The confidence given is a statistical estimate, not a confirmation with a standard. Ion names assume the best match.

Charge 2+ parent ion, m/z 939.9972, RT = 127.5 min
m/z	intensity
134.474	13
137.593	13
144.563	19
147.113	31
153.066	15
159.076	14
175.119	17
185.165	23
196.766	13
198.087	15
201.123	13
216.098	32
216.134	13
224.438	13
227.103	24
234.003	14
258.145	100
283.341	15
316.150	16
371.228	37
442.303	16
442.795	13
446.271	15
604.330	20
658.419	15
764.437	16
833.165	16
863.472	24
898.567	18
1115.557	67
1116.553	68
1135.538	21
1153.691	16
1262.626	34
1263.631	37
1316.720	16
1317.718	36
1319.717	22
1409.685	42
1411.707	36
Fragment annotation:
* 258.145 = b(3)
* 1116.553 = y(10) 13C
* 1115.557 = y(10)
* 1409.685 = y(12)
* 1263.631 = y(11) 13C
* 371.228 = b(4)
* 1262.626 = y(11)
* 147.113 = y(1)
* 604.330 = y(5)
* 764.437 = b(7)
* 316.150 = VSE internal
* 159.076 = b(2)
Ranking: {"TGVLVFFPEEGVSEIQK": 0.99}
Mods: none
Calculated monoisotopic mass: 1877.9775 Da
Precursor error: +1.3 ppm
Share of listed intensity explained: 48%
Backbone bonds with an ion: 8 of 16
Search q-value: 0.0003
Precursor neutral mass: 1877.980 Da
Residues whose order the peaks leave open: T1-G2, P8-V12, S13-Q16

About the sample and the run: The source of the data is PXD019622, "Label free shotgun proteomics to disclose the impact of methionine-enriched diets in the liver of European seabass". The sample was taken from Dicentrarchus labrax. The digesting enzyme was trypsin. These spectra were measured on Q Exactive.